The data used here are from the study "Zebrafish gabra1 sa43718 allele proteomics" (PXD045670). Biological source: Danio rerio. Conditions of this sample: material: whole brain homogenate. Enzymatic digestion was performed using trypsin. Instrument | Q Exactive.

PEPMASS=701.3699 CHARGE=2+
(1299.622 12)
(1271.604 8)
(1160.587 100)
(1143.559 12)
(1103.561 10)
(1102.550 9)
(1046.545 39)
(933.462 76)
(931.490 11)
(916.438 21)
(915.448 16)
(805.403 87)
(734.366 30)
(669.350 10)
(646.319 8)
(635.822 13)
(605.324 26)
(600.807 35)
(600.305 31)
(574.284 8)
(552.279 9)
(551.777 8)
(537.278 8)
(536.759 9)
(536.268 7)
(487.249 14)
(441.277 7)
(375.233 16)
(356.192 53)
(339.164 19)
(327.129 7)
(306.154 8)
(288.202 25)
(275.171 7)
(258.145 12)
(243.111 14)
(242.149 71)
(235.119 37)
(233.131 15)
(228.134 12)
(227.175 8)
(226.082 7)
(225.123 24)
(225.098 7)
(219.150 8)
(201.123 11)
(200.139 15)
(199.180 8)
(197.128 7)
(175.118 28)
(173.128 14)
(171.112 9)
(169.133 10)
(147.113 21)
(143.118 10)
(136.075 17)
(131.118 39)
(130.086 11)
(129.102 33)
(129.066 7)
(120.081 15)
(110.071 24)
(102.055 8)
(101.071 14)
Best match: IQNLQAETESIR
Confidence in the match: 0.99
Also possible: nothing close
Modified residues: none | Molecular formula: C58H100N18O22 | Error: -0.5 ppm | Intensity explained: 58% | Bond coverage: 9 of 11 | Protein match: Beaded filament structural protein 2, phakinin (bfsp2, A0A286YA92) | Protein positions: 307-318 | Taxon: Danio rerio | Measured neutral mass: 1400.725 Da | Order not fixed by the main ion series: I1-Q2, T8-E9
Explained peaks: [(101.071, "immonium Q"), (102.055, "immonium E"), (173.128, "int. SI-CO"), (175.118, "y1"), (200.139, "int. NL-CO"), (201.123, "int. SI"), (225.123, "b2-NH3"), (228.134, "int. NL"), (242.149, "b2"), (288.202, "y2"), (339.164, "b3-NH3"), (356.192, "b3"), (375.233, "y3"), (487.249, "y4-NH3"), (605.324, "y5"), (635.822, "y11-H2O++"), (734.366, "y6"), (805.403, "y7"), (915.448, "y8-H2O"), (916.438, "y8-NH3"), (933.462, "y8"), (1046.545, "y9"), (1143.559, "y10-NH3"), (1160.587, "y10")]